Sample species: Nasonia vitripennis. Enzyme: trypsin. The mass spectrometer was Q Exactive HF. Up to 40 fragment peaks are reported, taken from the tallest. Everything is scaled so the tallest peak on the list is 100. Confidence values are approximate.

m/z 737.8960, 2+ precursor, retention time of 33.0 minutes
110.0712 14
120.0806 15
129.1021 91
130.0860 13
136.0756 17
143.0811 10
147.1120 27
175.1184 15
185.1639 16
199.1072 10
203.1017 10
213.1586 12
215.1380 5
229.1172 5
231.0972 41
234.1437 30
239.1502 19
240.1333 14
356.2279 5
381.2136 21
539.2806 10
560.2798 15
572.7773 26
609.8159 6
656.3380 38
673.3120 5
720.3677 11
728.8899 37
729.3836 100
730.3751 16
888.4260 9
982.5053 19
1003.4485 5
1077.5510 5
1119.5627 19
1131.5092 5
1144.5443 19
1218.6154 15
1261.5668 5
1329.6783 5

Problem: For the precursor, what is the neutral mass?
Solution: Taking the proton mass 1.00728 off the m/z and then multiplying by 2 gives 1473.777 Da.

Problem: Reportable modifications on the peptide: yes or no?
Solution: Yes, it has carbamidomethylation on C5.

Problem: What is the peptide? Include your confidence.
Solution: QKVHC(cam)LNTLFSK [0.99]

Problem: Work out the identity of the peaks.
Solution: y1 (147.1120); y2 (234.1437); y3 (381.2136); y8 (982.5053); y9 (1119.5627); y9^2 (560.2798); y10 (1218.6154); y10^2 (609.8159); b3 (356.2279); y1-18 (129.1021); y1-17 (130.0860); y11-17 (1329.6783); b2-18 (239.1502); b2-17 (240.1333); b9-17 (1077.5510); b9-17^2 (539.2806); b11-17^2 (656.3380); parent-18^2 (728.8899); parent-17^2 (729.3836); int. TL (215.1380); Imm-H (110.0712); Imm-F (120.0806)

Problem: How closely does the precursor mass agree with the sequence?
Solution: By calculation the m/z is 737.8954, which means an error of +0.8 ppm.

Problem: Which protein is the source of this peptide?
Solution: RNA helicase (100119050, A0A7M7TBZ7), residues 278 to 289.

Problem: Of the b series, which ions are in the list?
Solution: b3.